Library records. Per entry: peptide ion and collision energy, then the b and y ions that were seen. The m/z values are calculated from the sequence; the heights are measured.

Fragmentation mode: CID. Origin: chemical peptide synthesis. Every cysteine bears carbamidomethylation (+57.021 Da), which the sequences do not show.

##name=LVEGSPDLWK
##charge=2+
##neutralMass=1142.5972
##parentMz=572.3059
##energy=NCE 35
213.160, int 24 "b2"
329.682, int 2 "y5++"
333.192, int 4 "y2"
342.202, int 8 "b3"
399.224, int 2 "b4"
446.276, int 2 "y3"
466.230, int 7 "y8++"
486.256, int 12 "b5"
515.764, int 6 "y9++"
658.356, int 16 "y5"
698.336, int 1 "b7"
745.388, int 6 "y6"
802.409, int 32 "y7"
811.420, int 2 "b8"
931.452, int 100 "y8"
997.499, int 3 "b9"
1030.520, int 2 "y9"

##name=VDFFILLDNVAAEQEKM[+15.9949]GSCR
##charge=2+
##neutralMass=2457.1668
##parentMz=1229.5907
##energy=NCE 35
479.203, int 21 "y4"
509.239, int 9 "b4"
622.324, int 24 "b5"
626.238, int 18 "y5"
691.314, int 15 "y12++"
735.408, int 29 "b6"
748.335, int 9 "y13++"
754.333, int 24 "y6"
805.849, int 6 "y14++"
848.492, int 18 "b7"
862.391, int 12 "y15++"
883.376, int 15 "y7"
918.933, int 12 "y16++"
963.519, int 21 "b8"
975.475, int 12 "y17++"
1011.435, int 35 "y8"
1019.004, int 3 "b18++"
1049.009, int 6 "y18++"
1062.520, int 3 "b19++"
1077.562, int 29 "b9"
1122.543, int 100 "y19++"
1140.477, int 41 "y9"
1142.535, int 9 "b20++"
1176.630, int 47 "b10"
1180.057, int 12 "y20++"
1211.514, int 62 "y10"
1247.667, int 9 "b11"
1282.551, int 97 "y11"
1318.704, int 18 "b12"
1381.620, int 26 "y12"
1447.747, int 9 "b13"
1495.663, int 100 "y13"
1575.805, int 3 "b14"
1610.690, int 53 "y14"
1704.848, int 6 "b15"
1723.774, int 32 "y15"
1836.858, int 21 "y16"
1979.978, int 3 "b17"

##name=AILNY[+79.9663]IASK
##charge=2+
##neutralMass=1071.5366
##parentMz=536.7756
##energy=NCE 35
185.128, int 18 "b2"
234.145, int 5 "y2"
298.213, int 9 "b3"
305.182, int 4 "y3"
388.173, int 1 "y6++"
412.255, int 4 "b4"
418.266, int 11 "y4"
444.715, int 100 "y7++"
501.257, int 9 "y8++"
655.285, int 7 "b5"
661.296, int 14 "y5"
768.369, int 2 "b6"
775.339, int 55 "y6"
839.406, int 6 "b7"
888.423, int 93 "y7"
926.438, int 5 "b8"

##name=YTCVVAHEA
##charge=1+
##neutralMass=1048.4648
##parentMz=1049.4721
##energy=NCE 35
356.156, int 9 "y3"
427.194, int 8 "y4"
524.217, int 1 "b4"
526.262, int 6 "y5"
623.286, int 3 "b5"
625.330, int 2 "y6"
694.323, int 4 "b6"
785.361, int 7 "y7"
831.382, int 45 "b7"
960.424, int 100 "b8"

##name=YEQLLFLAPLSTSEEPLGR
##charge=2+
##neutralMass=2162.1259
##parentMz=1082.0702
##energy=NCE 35
421.172, int 6 "b3"
442.277, int 9 "y4"
488.241, int 1 "y9++"
534.256, int 3 "b4"
571.320, int 2 "y5"
628.828, int 3 "y12++"
647.340, int 8 "b5"
700.362, int 1 "y6"
787.394, int 8 "y7"
794.408, int 10 "b6"
815.446, int 3 "y15++"
871.988, int 4 "y16++"
888.442, int 4 "y8"
907.492, int 16 "b7"
975.474, int 10 "y9"
978.529, int 51 "b8"
1185.611, int 100 "y11"
1188.666, int 2 "b10"
1256.648, int 37 "y12"
1275.698, int 3 "b11"
1369.732, int 23 "y13"
1376.746, int 3 "b12"
1516.801, int 9 "y14"
1629.885, int 1 "y15"
1721.863, int 6 "b15"

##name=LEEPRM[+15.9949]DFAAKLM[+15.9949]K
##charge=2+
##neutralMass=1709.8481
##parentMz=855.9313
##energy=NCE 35
407.232, int 1 "y3"
606.364, int 1 "y5"
670.347, int 8 "y11++"
709.361, int 3 "b12++"
734.868, int 4 "y12++"
782.879, int 4 "b13++"
824.470, int 100 "y7"
887.393, int 3 "b7"
1176.535, int 2 "b10"
1304.630, int 2 "b11"
1417.714, int 1 "b12"